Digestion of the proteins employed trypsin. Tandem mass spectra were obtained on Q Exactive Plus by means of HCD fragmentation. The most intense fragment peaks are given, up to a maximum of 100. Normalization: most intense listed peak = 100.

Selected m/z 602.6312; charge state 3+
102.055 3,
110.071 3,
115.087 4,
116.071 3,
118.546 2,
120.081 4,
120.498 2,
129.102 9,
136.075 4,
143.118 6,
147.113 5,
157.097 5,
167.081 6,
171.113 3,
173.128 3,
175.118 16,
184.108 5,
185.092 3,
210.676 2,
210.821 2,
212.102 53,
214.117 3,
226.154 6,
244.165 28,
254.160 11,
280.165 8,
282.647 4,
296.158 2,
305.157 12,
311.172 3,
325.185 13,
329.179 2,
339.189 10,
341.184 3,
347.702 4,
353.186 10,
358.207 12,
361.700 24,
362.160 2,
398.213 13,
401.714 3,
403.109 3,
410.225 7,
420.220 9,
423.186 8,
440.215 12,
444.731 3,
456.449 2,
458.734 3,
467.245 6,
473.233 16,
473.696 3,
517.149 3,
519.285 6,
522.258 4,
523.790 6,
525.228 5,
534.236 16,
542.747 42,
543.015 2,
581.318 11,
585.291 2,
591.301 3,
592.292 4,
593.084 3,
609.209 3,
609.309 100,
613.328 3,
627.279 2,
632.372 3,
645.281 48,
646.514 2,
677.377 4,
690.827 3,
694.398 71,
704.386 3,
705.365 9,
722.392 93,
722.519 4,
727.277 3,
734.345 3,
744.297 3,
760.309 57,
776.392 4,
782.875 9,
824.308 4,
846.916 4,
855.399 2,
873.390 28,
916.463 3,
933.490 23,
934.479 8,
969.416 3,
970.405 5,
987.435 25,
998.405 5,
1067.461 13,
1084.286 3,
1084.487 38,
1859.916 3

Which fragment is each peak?
147.113 [y1 +K], 244.165 [y2 +P], 358.207 [y3 +N], 473.233 [y4 +D], 645.281 [y6 +GD], 760.309 [y7 +D], 873.390 [y8 +L], 987.435 [y9 +N], 1084.487 [y10 +P], 542.747 [y10++], 254.160 [b2 +RP], 398.213 [b4 +SG], 609.309 [b6 +PN], 305.157 [b6++], 722.392 [b7 +L], 361.700 [b7++], 410.225 [b8++ +P], 933.490 [b9 +N], 467.245 [b9++], 523.790 [b10++ +L], 129.102 [y1-H2O], 226.154 [y2-H2O], 341.184 [y3-NH3], 969.416 [y9-H2O], 970.405 [y9-NH3], 1067.461 [y10-NH3], 534.236 [y10-NH3++], 591.301 [b6-H2O], 704.386 [b7-H2O], 705.365 [b7-NH3], 353.186 [b7-NH3++], 401.714 [b8-NH3++], 916.463 [b9-NH3], 458.734 [b9-NH3++], 694.398 [a7], 157.097 [PS-CO internal], 167.081 [PS-H2O internal], 184.108 [PN-CO internal], 185.092 [PS internal], 212.102 [PN internal], 325.185 [PNL internal], 403.109 [DGDD internal], 440.215 [PNLD internal]

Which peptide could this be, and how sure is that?
1. RPSGPNLPNLDGDDNPK | 99%

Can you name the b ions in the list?
b2, b4, b6, b7, b8, b9 and b10.

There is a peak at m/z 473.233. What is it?
Ion y4 is the peak at m/z 473.233: the last 4 residues (DNPK), charge 1+.

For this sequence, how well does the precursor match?
The m/z should be 602.6307 in theory, so the error is +0.8 ppm.

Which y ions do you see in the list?
y1, y2, y3, y4, y6, y7, y8, y9 and y10.